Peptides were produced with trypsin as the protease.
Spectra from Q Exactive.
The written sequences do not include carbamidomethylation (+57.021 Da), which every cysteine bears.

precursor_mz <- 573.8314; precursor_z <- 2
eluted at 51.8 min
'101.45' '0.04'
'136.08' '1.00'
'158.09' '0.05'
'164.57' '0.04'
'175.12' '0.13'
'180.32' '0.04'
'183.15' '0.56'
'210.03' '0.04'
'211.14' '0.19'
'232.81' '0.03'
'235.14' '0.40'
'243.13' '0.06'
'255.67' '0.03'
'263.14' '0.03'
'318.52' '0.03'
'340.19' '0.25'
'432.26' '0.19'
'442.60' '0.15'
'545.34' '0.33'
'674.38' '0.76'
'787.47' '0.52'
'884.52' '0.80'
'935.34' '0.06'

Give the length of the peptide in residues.
Residue count: 10.

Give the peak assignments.
y1 (175.12); y4 (432.26); y5 (545.34); y6 (674.38); y7 (787.47); y8 (884.52); b2 (263.14); y1-NH3 (158.09); a2 (235.14); internal-PL-CO (183.15); internal-PL (211.14); internal-LE (243.13); internal-PLE (340.19); Y immonium (136.08)

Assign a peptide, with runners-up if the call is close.
YVPLEIASVR (confident)